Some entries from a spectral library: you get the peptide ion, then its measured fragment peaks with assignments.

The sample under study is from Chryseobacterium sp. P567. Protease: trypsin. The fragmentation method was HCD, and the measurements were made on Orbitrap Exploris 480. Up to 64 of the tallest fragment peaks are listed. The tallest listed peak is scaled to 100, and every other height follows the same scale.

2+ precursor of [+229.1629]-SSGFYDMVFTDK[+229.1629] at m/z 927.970
110.071 4
120.081 8 immonium F
136.076 6 immonium Y
155.081 2
159.092 3
173.149 3
175.119 3
175.156 6
176.160 6
188.159 6
202.078 68
227.102 3
230.170 100 tag ion
248.181 3
287.191 2
289.207 10 a1+
317.202 22 b1+
330.270 3
376.243 5 a2+
376.275 98 y1+
404.234 10 b2+
433.262 3 a3+
461.256 15 b3+
491.303 12 y2+
580.328 21 a4+
592.350 24 y3+
608.324 24 b4+
701.367 4
723.349 3
739.418 40 y4+
743.391 6 a5+
771.386 13 b5+
838.486 14 y5+
870.419 2
886.303 3
886.413 81 b6+
895.985 6
905.953 7
909.961 2
918.963 15 p-H2O++
969.527 35 y6+
1017.453 39 b7+
1066.549 2 y7-H2O+
1084.552 15 y7+
1088.524 5 a8+
1116.522 35 b8+
1164.702 3
1235.591 4 a9+
1247.621 13 y8+
1263.591 14 b9+
1346.626 3 b10-H2O+
1364.651 7
1394.670 4
1451.699 8 y10+
1461.650 3 b11-H2O+
1479.667 31 b11+
1497.672 6
1538.735 11 y11+
1625.780 10
1678.798 3
1679.798 5
1681.798 3
1696.817 14
1697.810 30
Assignment confidence: 0.99

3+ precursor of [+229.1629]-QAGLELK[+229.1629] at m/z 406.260
110.071 2
120.081 3
136.075 2
143.118 3
165.620 1
173.149 2
183.055 2
197.128 13
202.077 9
215.138 7 internal-LE-CO
225.123 1 internal-LE-H2O
230.170 17 tag ion
243.133 2 internal-LE
243.647 3
245.183 2 y2++
248.180 2
330.234 4 a1+
331.255 2
358.229 24 b1+
359.250 1 y1-NH3+
375.273 3
376.276 90 y1+
386.260 2
393.233 1
401.271 3 a2+
429.265 25 b2+
442.297 1
458.292 3 a3+
464.270 1
485.283 3
486.287 100 b3+
488.356 1
489.359 53 y2+
523.342 1
546.379 1
571.376 17 a4+
598.372 1
599.371 38 b4+
600.390 16 y3-H2O+
618.402 20 y3+
700.418 6 a5+
728.413 23 b5+
Assignment confidence: 0.99

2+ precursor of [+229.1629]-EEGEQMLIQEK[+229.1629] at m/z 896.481
110.071 9
114.483 2
120.080 6
136.076 4
147.076 2
156.076 5
158.045 2
175.118 3
187.059 2
188.159 2
200.055 7
202.078 100
215.101 2
218.065 4
230.158 2
230.170 29 tag ion
248.181 9
264.840 2
273.923 2
301.030 2
313.607 2
331.216 2 a1+
338.775 2
343.251 2
359.211 8 b1+
376.275 19 y1+
488.254 5 b2+
505.316 5 y2+
511.766 2
560.090 2
610.367 2
616.347 2 y3-NH3+
633.372 7 y3+
646.326 2 a4+
674.318 4 b4+
676.346 2
746.456 7 y4+
763.385 3
767.386 5
774.374 2
802.375 9 b5+
859.538 6 y5+
887.468 4 p-H2O++
887.960 8 p-NH3++
933.416 10 b6+
940.607 2
967.521 2
990.578 3 y6+
1046.506 11 b7+
1082.546 4
1104.585 2
1159.578 6 b8+
1164.696 4
1287.639 4 b9+
1304.702 4 y9+
1416.689 4 b10+
1433.733 3 y10+
1634.816 6
1636.826 7
Assignment confidence: 0.99

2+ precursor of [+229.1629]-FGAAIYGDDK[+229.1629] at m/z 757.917
110.071 26
136.076 9 immonium Y
175.118 5
175.156 6
176.159 8
188.159 7
202.078 21
227.114 5
230.170 100 tag ion
255.109 38
323.171 5
340.198 9
344.214 5
349.243 10 a1+
368.193 10
376.276 63 y1+
377.239 17 b1+
433.297 7
434.260 12 b2+
447.313 10
458.256 12
477.302 8 a3+
491.302 28 y2+
505.296 21 b3+
544.283 5
548.339 6 a4+
557.349 6
567.320 23
576.333 43 b4+
595.315 45
610.377 8
639.931 7
657.413 9
661.424 7 a5+
663.351 17 y4+
677.402 10
689.418 26 b5+
695.392 5
730.383 19
748.908 5 p-H2O++
788.449 7
790.463 8
806.444 11
826.413 29 y5+
852.483 10 b6+
885.449 13
919.527 7
939.497 12 y6+
984.519 10
1010.537 10 y7+
1024.529 17 b8+
1034.555 14
1063.543 6
1064.545 7 y8-NH3+
1138.595 17 y9+
1139.558 19 b9+
1147.641 11
1157.570 6
1172.587 6
1285.663 11
1339.685 5
1356.701 20
1357.699 49
1360.708 10
Assignment confidence: 0.99